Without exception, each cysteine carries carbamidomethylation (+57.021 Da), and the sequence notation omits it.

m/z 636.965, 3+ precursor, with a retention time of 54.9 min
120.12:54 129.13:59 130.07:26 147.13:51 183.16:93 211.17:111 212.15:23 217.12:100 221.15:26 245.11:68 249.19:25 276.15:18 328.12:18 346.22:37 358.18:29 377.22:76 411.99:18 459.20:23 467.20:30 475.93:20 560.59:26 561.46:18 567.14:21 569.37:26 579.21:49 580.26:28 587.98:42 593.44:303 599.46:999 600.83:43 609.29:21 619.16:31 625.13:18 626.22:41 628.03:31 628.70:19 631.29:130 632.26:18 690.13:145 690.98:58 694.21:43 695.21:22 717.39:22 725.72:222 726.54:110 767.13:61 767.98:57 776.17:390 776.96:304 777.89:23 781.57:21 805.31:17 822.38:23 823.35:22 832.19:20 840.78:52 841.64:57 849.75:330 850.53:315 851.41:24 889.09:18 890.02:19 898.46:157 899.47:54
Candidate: LPFTAGAN[+0.9840]GEQKDSDTEK
Est. probability: 75%
Other possibilities: LPFTAGANGEQ[+0.9840]KDSDTEK, probability 20%
Same sequence; the site is what is uncertain.
Neutral mass: 1907.873 Da
Interpreted peaks under the best match: 147.13 y1+ | 377.22 y3+ | 579.21 y5+ | 694.21 y6+ | 822.38 y7+ | 690.13 y13++ | 725.72 y14++ | 776.17 y15++ | 849.75 y16++ | 898.46 y17++ | 211.17 b2+ | 358.18 b3+ | 459.20 b4+ | 129.13 y1-H2O+ | 183.16 a2+ | 599.46 y17+++ or b12-H2O++ | 631.29 precursor-H2O+++ | 120.12 Imm-F | 695.21 y6+ iso1

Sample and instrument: The protein sample was treated with trypsin for digestion. Ion dissociation was performed by HCD. Fragment masses are of low resolution, good to about 0.5 m/z.